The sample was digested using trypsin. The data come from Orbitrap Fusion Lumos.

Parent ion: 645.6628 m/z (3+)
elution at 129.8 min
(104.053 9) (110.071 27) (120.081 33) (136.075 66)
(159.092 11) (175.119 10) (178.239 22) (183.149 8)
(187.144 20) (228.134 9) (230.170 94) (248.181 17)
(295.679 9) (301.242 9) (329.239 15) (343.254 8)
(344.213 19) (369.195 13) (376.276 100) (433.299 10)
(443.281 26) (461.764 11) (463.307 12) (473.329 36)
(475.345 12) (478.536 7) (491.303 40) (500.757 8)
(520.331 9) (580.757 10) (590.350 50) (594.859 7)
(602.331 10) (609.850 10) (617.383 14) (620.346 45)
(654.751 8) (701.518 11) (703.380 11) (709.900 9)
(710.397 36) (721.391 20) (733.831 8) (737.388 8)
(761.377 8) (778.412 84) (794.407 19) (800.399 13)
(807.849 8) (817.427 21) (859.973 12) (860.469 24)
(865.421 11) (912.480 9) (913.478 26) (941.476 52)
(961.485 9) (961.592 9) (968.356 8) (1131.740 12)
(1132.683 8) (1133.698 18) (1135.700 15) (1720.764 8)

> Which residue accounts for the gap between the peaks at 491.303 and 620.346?
With a residue mass of 129.043, glutamate (E) matches the gap of 129.043.

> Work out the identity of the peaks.
imm(M) 104.053, imm(F) 120.081, imm(Y) 136.075, int LN 228.134, tag ion 230.170, b1 344.213, y1 376.276, b2 443.281, y2 491.303, b3 590.350, y3-H2O 602.331, y3 620.346, b4-H2O 703.380, b4 721.391, b5 778.412, y5-CH4SO 817.427, a6 913.478, b6 941.476

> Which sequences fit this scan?
[TMT6plex]-NVFMGYLNM[Oxidation]EDK[TMT6plex] - 0.95

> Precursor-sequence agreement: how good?
m/z calculated: 645.6634. Resulting error: -0.9 ppm.

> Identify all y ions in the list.
y1, y2 and y3.